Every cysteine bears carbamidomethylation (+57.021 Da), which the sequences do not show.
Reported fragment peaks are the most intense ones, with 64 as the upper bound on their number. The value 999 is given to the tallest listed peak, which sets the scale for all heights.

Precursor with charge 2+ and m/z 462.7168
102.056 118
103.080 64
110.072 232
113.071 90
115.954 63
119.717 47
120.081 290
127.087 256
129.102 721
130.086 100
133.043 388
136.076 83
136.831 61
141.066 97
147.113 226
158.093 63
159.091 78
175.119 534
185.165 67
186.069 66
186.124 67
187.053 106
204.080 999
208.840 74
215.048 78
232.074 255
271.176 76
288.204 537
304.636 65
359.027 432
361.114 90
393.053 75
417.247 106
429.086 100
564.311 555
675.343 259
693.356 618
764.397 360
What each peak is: a2 = 204.080, y5 = 693.356, y4 = 564.311, y2 = 288.204, y1 = 175.119, a1 = 133.043, y6 = 764.397, F immonium = 120.081, y5-H2O = 675.343, b2 = 232.074, E immonium = 102.056, y3 = 417.247, b3 = 361.114, y2-NH3 = 271.176, y1-NH3 = 158.093
Candidate sequences: {"CAEFELR": "99%"}
Mods: only the fixed ones
Cleavages seen: 6 of 6
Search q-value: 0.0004
Source protein: 1-phosphatidylinositol 4,5-bisphosphate phosphodiesterase gamma-2 (PLCG2, P16885)
Species: Homo sapiens
Observed mass: 923.419 Da

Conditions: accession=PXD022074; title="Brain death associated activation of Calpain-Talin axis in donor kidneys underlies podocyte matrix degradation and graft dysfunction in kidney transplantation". Source species: Homo sapiens. Cleavage enzyme: trypsin. Instrument = Q Exactive HF.